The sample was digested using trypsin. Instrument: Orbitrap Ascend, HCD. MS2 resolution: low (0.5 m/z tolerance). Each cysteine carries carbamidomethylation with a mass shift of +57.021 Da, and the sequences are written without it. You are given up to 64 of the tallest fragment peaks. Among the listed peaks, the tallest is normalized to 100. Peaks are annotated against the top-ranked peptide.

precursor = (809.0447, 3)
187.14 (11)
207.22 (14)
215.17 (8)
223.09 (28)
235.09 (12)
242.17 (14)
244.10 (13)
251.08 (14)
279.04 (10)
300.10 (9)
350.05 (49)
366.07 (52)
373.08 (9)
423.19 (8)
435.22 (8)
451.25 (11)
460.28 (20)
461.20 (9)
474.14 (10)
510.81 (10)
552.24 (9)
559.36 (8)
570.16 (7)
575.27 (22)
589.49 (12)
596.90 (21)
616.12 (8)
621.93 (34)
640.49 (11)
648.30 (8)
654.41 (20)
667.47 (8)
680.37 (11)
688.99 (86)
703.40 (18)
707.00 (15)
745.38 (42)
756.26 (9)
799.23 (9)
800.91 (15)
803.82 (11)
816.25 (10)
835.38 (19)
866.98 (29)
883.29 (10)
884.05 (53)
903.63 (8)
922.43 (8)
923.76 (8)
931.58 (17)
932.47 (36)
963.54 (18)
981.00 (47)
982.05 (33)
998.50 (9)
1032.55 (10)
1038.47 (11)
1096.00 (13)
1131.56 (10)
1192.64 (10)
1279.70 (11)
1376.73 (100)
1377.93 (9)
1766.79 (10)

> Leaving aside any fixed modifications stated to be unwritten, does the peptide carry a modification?
Yes, it bears a heavy SILAC label on K21.

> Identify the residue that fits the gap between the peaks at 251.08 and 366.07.
Observed 114.99, residue mass 115.03, matched to aspartate (D).

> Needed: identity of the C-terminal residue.
Residue: lysine (K).

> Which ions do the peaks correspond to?
242.17 → y2
963.54 → y8
1766.79 → y15
884.05 → y15(2+)
932.47 → y16(2+)
621.93 → y16(3+)
981.00 → y17(2+)
251.08 → b2
366.07 → b3
756.26 → b7
451.25 → y4-18
596.90 → b11-18(2+)
223.09 → a2
654.41 → b12-18(2+) or y17(3+)
835.38 → y14(2+) or b8-18

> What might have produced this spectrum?
SYDVPPPPMEPDHPFYSNISK[+8.0142]
Confidence: confident
Alternatives: nothing close

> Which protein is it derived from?
Probable phosphoglycerate mutase 4 (PGAM4, Q8N0Y7), residues 118 to 138 (shared; other genes: 1).